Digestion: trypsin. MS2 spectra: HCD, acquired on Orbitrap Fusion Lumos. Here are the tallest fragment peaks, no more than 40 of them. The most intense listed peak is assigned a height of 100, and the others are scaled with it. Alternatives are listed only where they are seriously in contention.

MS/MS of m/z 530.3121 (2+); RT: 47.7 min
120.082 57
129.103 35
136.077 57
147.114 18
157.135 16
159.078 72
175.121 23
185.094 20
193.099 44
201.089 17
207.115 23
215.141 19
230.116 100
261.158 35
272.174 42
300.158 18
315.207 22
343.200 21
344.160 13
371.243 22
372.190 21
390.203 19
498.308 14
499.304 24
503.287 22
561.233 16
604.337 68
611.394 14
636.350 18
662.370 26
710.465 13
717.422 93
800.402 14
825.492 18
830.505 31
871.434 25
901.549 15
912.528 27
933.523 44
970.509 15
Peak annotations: 147.114 [y1], 261.158 [y2], 390.203 [y3], 503.287 [y4], 604.337 [y5], 717.422 [y6], 830.505 [y7], 901.549 [y8], 159.078 [b2], 230.116 [b3], 343.200 [b4], 129.103 [y1-H2O], 372.190 [y3-H2O], 315.207 [a4], 215.141 [int. IT]
Top hit: TGAIITIENK
Confidence in the match: 0.99
PTMs: none; Formula: C46H82N12O16; Precursor mass error: +11.8 ppm; Intensity explained: 49%; Bond coverage: 8 of 9; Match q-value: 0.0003; Neutral mass: 1058.610 Da; Stretches of unproven order: T1-G2